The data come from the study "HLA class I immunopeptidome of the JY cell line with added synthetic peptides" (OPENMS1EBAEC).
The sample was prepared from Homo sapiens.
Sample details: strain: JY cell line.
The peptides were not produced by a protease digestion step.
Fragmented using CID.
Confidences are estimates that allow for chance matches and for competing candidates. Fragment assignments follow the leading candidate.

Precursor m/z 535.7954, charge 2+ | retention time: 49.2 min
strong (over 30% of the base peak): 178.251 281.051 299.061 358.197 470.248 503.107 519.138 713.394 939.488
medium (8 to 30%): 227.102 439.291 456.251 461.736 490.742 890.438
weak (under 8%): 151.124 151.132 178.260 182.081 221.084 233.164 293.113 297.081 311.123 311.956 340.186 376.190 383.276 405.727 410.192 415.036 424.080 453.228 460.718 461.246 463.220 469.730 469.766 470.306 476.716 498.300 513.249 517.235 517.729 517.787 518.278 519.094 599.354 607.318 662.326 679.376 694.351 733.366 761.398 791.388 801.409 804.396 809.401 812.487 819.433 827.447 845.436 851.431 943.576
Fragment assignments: 358.197 is y3+; 383.276 is b3+; 498.300 is b4+; 599.354 is b5+; 713.394 is b6+; 405.727 is b7++; 939.488 is b8+; 470.248 is b8++; 340.186 is y3-H2O+; 461.246 is b8-H2O++; 461.736 is b8-NH3++; 470.306 is a4+
Peptide candidates:
  RLLDTNPEI | 99%
Mass error: -0.5 ppm; Bonds covered: 6 of 8; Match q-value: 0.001; Organism: Homo sapiens; Precursor neutral mass: 1069.576 Da